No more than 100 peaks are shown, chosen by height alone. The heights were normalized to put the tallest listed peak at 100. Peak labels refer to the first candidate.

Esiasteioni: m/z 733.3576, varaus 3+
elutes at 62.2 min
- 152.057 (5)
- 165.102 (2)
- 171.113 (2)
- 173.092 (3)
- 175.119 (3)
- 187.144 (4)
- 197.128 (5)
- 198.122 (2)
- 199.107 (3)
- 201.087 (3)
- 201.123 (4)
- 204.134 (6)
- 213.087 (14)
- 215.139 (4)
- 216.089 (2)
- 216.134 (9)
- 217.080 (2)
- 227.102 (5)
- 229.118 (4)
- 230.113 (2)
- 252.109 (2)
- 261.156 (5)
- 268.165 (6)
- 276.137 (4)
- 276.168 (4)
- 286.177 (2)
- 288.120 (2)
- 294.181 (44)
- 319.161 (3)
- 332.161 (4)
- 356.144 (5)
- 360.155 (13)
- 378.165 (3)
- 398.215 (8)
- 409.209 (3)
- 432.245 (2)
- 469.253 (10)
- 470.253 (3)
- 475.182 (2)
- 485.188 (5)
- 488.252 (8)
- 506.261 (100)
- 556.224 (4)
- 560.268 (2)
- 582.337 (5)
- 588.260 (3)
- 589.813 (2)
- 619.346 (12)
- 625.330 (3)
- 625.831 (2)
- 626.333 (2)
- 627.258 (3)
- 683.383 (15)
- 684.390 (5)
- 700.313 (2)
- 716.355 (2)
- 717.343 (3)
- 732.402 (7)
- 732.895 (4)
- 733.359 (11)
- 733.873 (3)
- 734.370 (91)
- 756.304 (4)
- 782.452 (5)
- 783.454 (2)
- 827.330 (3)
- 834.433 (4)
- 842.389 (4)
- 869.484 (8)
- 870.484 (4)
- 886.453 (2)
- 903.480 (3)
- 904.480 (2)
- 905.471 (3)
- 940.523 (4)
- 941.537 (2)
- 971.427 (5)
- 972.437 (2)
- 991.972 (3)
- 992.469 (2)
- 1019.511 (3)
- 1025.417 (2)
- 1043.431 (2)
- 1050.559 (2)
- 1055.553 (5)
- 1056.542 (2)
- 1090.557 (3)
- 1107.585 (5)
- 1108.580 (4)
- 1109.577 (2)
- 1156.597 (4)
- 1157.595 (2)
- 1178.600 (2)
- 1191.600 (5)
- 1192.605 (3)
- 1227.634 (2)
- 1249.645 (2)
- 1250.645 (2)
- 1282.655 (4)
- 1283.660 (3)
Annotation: b(2)-H2O 198.122, b(2)-NH3 199.107, b(2) 216.134, y(2) 261.156, int ATD 288.120, int PEE 356.144, y(3) 398.215, y(4) 469.253, y(4) iso1 470.253, int PEEE 485.188, int PEEEA 556.224, y(5) 582.337, int PEEEAA 627.258, y(6) 683.383, y(6) iso1 684.390, b(6) 700.313, prec(3+) 733.359, y(7) 782.452, y(7) iso1 783.454, b(8) 842.389, y(8) 869.484, y(8) iso1 870.484, y(9) 940.523, b(9) 971.427, b(9) iso1 972.437, y(19)(2+) 991.972, y(19)(2+) iso1 992.469, y(10) 1055.553, y(11) 1156.597, y(11) iso1 1157.595, y(12) 1227.634
ID: SKPEEEAAEATDASVTIAHNK
Reliability: 99%
Competing matches: none
Monoisotopic mass: 2197.0499 Da | Share of listed intensity explained: 24% | Cleavages seen: 14 of 20 | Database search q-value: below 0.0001 | From protein: Probable cytosol aminopeptidase (pepA, Q5LQN5) | Organism: Ruegeria pomeroyi | Neutral mass: 2197.051 Da
Probable second peptide in the scan: LTAAGFNTQKIDGK, 2+, precursor 732.40. Ions: y(2) 204.134, b(2) 215.139, b(3) 286.177, y(3) 319.161, y(4) 432.245, y(9) 1050.559, y(10) 1107.585

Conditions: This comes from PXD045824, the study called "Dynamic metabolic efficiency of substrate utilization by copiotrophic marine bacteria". Species in the dataset: Alteromonas macleodii and Ruegeria pomeroyi DSS-3. Sample details: strain: DSS-3; material: cells; medium: glucose + acetate. Protein cleavage by trypsin. Data acquired on Orbitrap Fusion.